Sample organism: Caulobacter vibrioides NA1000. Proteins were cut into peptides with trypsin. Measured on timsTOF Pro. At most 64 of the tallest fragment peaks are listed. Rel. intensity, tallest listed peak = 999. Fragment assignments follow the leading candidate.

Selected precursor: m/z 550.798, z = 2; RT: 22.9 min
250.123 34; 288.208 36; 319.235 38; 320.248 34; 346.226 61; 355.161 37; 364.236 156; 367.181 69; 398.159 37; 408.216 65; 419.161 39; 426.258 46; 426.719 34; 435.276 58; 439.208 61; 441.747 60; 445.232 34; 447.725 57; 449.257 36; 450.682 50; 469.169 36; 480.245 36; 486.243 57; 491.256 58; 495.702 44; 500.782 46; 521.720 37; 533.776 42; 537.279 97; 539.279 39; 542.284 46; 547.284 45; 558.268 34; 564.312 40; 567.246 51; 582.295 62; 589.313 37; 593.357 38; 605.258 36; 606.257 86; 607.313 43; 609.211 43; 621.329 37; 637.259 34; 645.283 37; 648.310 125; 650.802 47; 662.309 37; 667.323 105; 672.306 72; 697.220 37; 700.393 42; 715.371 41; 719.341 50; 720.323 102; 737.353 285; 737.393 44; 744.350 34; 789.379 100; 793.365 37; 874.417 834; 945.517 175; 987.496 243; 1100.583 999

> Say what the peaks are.
- b3-H2O, 346.226
- internal AEGP, 355.161
- b3, 364.236
- b4, 435.276
- y5, 537.279
- prec-NH3++, 542.284
- b5, 564.312
- b6, 621.329
- y6-H2O, 648.310
- y7-H2O, 719.341
- y7-NH3, 720.323
- y7, 737.353
- y8, 874.417
- b9, 945.517
- y9, 987.496
- prec, 1100.583

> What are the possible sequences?
LLHAEGPNLH
How sure: confident, 99%

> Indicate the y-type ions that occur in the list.
y5, y7, y8 and y9.